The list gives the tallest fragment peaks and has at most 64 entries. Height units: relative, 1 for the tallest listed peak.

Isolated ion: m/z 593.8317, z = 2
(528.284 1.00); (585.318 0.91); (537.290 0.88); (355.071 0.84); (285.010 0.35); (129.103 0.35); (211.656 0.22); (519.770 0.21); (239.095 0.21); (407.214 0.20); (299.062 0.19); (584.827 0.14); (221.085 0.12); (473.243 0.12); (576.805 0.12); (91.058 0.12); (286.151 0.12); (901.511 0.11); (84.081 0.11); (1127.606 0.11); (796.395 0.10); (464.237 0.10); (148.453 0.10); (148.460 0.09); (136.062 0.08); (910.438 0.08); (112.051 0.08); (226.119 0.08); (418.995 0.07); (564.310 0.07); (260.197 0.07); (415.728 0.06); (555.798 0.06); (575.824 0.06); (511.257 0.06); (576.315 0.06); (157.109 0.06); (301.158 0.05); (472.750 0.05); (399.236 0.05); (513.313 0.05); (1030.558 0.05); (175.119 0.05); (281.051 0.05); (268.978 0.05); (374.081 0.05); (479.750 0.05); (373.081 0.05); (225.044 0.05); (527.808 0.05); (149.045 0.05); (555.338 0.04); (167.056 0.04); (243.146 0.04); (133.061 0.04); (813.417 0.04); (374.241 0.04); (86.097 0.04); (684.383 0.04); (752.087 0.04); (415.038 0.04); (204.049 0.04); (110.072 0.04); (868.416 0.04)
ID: REIREENKL
Conf.: very high
Other possibilities: n/a
Modified residues: none | Molecular formula: C49H87N17O17 | Monoisotopic mass: 1185.6466 Da | Explained intensity: 39% | Backbone bonds with an ion: 8 of 8 | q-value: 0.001 | Organism: Homo sapiens | Measured neutral mass: 1185.649 Da | Residues whose order the peaks leave open: none
Assigned peaks: y2 +KL at 260.197, y3 +N at 374.241, y7 at 901.511, y8 +E at 1030.558, b2 +RE at 286.151, b3 +I at 399.236, b4 +R at 555.338, b5 +E at 684.383, b6 +E at 813.417, b6^2 at 407.214, b7^2 +N at 464.237, b8^2 +K at 528.284, b6-17 at 796.395, b7-17 at 910.438, b8-17^2 at 519.770, parent-18^2 at 584.827, parent-17^2 at 585.318, K-17 immonium at 84.081, L/I immonium at 86.097

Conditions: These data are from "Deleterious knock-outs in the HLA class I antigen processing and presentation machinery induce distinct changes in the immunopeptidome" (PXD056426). Origin (species): Homo sapiens. The sample: strain: HAP1; material: cultured cells; extract: HLA class I immunopeptides (W6/32 immunoprecipitation). Was there a digestion step? No, the peptides were measured without protease treatment. Measured on Q Exactive HF (HCD).